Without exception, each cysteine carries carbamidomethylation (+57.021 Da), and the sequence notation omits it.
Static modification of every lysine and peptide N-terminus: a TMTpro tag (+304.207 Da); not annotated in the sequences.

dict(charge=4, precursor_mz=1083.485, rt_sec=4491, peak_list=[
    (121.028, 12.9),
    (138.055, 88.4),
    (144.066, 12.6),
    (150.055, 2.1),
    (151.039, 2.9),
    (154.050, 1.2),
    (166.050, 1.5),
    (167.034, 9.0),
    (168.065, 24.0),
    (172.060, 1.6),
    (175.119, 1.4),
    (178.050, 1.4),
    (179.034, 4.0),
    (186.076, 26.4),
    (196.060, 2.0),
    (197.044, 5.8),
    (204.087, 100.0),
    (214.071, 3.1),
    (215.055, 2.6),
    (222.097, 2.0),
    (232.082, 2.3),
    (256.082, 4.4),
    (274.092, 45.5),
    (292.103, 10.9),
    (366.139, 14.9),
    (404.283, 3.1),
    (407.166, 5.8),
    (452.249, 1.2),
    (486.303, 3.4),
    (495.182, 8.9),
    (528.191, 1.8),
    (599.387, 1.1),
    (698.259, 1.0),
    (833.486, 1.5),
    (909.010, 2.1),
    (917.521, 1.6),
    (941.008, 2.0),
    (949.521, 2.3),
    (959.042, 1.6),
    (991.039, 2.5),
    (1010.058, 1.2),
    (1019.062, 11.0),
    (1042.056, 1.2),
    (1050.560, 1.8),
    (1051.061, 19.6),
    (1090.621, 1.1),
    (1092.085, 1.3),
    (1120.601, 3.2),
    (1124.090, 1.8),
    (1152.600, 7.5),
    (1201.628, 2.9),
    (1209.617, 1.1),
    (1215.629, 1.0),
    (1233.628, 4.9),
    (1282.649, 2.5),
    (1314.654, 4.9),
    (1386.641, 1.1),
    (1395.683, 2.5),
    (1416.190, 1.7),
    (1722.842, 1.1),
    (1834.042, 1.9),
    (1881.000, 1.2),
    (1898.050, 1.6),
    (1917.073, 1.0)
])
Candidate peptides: no confident match

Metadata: organism=Homo sapiens. Glycoproteomic profiling of human aortic valve leaflets to study extracellular matrix and proteoglycan (hyalectan) remodeling in calcific aortic valve disease. Control valves from transplant donors were compared with noncalcified and calcified regions of diseased valves, multiplexed by TMTpro labelling with a pooled reference channel. Recorded for this sample: material: aortic valve leaflet; extract: guanidine HCl extract, glycopeptide enriched (HILIC-Z); multiplexed groups: control valve, noncalcified and calcified regions of diseased valve, pooled reference. The protease used was trypsin. Acquisition: HCD on Orbitrap Ascend.